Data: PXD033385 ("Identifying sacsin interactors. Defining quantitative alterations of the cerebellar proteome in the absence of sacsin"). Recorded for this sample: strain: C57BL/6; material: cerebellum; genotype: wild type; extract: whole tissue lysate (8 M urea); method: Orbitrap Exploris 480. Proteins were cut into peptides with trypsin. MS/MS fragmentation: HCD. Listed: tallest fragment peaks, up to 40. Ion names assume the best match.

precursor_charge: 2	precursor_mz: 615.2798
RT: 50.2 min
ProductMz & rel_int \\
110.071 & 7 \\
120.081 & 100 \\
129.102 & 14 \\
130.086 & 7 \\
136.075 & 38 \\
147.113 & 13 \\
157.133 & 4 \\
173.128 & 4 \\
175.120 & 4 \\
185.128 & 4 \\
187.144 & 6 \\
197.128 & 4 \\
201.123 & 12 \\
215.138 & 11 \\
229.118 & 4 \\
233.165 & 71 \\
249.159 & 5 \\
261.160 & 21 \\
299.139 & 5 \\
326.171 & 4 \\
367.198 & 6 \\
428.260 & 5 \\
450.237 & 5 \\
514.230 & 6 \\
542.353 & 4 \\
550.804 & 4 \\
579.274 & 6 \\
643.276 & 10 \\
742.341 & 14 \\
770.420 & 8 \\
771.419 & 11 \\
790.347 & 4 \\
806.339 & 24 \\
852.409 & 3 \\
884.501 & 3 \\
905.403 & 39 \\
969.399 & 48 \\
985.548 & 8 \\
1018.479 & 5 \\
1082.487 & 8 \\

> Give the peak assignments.
120.081	F immonium
129.102	y1-H2O
130.086	y1-NH3
136.075	Y immonium
147.113	y1
233.165	a2
261.160	b2
367.198	y3
450.237	y4-CH4SO
514.230	y4
579.274	y5-CH4SO
643.276	y5
742.341	y6-CH4SO
806.339	y6
905.403	y7-CH4SO
969.399	y7
1082.487	y8

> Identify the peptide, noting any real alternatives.
FLYYEM[Oxidation]GYK
Match confidence: secure

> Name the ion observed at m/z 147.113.
m/z: 147.113 | Ion: y1 | Description: the last residue (K), charge 1+

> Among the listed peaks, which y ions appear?
y1, y3, y4, y5, y6, y7 and y8.

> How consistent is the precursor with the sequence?
We calculate m/z 615.2810, so the error is -2.0 ppm.

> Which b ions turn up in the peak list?
b2.